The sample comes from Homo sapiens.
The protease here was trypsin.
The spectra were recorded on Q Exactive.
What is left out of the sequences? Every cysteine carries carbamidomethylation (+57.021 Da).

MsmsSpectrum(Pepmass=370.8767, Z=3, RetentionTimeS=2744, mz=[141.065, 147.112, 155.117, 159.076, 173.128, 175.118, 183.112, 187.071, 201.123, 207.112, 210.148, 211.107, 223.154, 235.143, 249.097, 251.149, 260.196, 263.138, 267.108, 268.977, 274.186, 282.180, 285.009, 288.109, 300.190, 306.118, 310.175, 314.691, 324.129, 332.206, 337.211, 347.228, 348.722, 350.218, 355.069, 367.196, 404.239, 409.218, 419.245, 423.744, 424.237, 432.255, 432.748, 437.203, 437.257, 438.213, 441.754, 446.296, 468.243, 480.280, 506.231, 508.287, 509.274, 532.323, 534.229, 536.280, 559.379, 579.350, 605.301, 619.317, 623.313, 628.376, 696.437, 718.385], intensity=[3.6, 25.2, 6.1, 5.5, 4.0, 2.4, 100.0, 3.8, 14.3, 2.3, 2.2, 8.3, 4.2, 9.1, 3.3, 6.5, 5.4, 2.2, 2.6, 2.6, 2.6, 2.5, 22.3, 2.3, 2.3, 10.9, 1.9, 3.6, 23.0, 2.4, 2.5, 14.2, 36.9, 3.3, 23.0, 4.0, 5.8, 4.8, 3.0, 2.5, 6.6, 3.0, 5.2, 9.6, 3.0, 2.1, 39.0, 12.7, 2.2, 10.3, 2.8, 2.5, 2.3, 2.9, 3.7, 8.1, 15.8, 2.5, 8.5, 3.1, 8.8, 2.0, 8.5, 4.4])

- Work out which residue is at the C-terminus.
  That is lysine (K).

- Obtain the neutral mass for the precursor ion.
  1109.608 Da [(m/z − 1.00728) × 3].

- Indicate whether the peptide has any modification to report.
  No, none.

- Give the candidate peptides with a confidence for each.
  EVGEHLVSIK [near certain]

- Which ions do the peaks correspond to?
  147.112 (y1) | 260.196 (y2) | 347.228 (y3) | 446.296 (y4) | 559.379 (y5) | 696.437 (y6) | 348.722 (y6++) | 441.754 (y8++) | 404.239 (y7-H2O++) | 432.748 (y8-H2O++) | 211.107 (b2-H2O) | 534.229 (b5-H2O) | 201.123 (a2) | 282.180 (internal-LVS-H2O) | 300.190 (internal-LVS) | 306.118 (internal-GEH-H2O) | 324.129 (internal-GEH) | 350.218 (internal-HLV)

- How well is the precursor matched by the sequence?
  Calculation gives m/z 370.8766, hence an error of +0.2 ppm.

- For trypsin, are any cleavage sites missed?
  There are none.